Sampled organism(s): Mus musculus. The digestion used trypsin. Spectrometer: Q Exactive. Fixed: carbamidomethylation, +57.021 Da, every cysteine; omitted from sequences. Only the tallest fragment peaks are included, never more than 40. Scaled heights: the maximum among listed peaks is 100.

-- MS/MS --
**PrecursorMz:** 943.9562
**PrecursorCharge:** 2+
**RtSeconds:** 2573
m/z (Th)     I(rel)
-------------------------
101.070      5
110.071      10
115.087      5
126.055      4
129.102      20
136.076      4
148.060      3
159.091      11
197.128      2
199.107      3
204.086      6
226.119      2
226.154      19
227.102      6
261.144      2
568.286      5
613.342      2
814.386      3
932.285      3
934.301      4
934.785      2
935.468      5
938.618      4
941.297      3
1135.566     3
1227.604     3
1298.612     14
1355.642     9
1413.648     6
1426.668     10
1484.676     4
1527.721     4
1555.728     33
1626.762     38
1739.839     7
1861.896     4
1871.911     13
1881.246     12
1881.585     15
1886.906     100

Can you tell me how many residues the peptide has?
Its length is 19 residues.

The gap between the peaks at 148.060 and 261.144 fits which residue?
Measured gap 113.084 versus residue mass 113.084: a match to leucine or isoleucine (L/I).

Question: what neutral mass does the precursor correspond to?
1885.898 Da, where the mass equals 2 times (m/z − 1.00728).

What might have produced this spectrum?
1) AAWGKVGGHAAEYGAEALE: 99%

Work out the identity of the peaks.
imm. H 110.071
a2 115.087
imm. Y 136.076
y1 148.060
imm. W 159.091
y2 261.144
b12++ 568.286
b6 613.342
b10 935.468
b12 1135.566
b13 1298.612
b14 1355.642
b15 1426.668
y15-NH3 1484.676
a16 1527.721
b16 1555.728
b17 1626.762
b18 1739.839
parent 1886.906

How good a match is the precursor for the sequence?
The m/z should be 943.9552 in theory, so the error is +1.0 ppm.